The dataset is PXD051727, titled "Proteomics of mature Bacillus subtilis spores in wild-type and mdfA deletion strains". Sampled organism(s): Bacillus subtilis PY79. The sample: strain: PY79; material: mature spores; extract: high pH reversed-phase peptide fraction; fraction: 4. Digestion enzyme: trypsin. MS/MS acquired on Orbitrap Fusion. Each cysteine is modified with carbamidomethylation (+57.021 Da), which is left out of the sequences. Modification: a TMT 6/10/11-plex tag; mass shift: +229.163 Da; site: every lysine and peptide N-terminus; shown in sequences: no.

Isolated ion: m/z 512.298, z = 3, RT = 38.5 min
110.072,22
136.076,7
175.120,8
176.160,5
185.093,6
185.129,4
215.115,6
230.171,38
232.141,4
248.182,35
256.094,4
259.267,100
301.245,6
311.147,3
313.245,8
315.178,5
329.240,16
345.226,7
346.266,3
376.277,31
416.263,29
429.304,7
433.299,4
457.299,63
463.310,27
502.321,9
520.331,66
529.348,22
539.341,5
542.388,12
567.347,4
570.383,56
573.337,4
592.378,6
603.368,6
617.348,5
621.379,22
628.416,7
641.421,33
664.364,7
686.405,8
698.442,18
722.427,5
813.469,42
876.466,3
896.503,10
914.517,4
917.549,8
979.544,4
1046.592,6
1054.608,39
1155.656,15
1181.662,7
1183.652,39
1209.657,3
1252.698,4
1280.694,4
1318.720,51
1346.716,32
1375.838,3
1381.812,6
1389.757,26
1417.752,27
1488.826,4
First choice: VQLAGDTTGSK (99%)
Formula: C60[13C]8H117N15[15N]2O22; Theoretical neutral mass: 1533.8768 Da; Bond coverage: 10 of 10; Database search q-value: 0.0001; Protein match: Polyisoprenyl-teichoic acid--peptidoglycan teichoic acid transferase TagV (tagV, P96499); Organism: Bacillus subtilis; Measured neutral mass: 1533.872 Da; Order not shown by the fragments: none
Peak identities:
110.072,22 <unknown>
136.076,7 <unknown>
175.120,8 <unknown>
176.160,5 <unknown>
185.093,6 <unknown>
185.129,4 <internal LA>
215.115,6 <unknown>
230.171,38 <tag ion>
232.141,4 <unknown>
248.182,35 <unknown>
256.094,4 <unknown>
259.267,100 <unknown>
301.245,6 <a1>
311.147,3 <unknown>
313.245,8 <unknown>
315.178,5 <unknown>
329.240,16 <b1>
345.226,7 <unknown>
346.266,3 <unknown>
376.277,31 <y1>
416.263,29 <unknown>
429.304,7 <a2>
433.299,4 <unknown>
457.299,63 <b2>
463.310,27 <y2>
502.321,9 <y3-18>
520.331,66 <y3>
529.348,22 <unknown>
539.341,5 <unknown>
542.388,12 <a3>
567.347,4 <unknown>
570.383,56 <b3>
573.337,4 <unknown>
592.378,6 <unknown>
603.368,6 <y4-18>
617.348,5 <unknown>
621.379,22 <y4>
628.416,7 <unknown>
641.421,33 <b4>
664.364,7 <unknown>
686.405,8 <unknown>
698.442,18 <b5>
722.427,5 <y5>
813.469,42 <b6>
876.466,3 <y7-18>
896.503,10 <b7-18>
914.517,4 <b7>
917.549,8 <unknown>
979.544,4 <unknown>
1046.592,6 <unknown>
1054.608,39 <unknown>
1155.656,15 <unknown>
1181.662,7 <unknown>
1183.652,39 <unknown>
1209.657,3 <unknown>
1252.698,4 <unknown>
1280.694,4 <unknown>
1318.720,51 <unknown>
1346.716,32 <unknown>
1375.838,3 <unknown>
1381.812,6 <unknown>
1389.757,26 <unknown>
1417.752,27 <unknown>
1488.826,4 <unknown>
Likely co-fragmented peptide: HQSKDEYAVIAIGR, 4+, precursor 512.04. Ions: y1 175.120, y2 232.141, y3 345.226, y4 416.263, y5 529.348, y6 628.416, b5 1054.608, b6 1183.652, b7 1346.716, b8 1417.752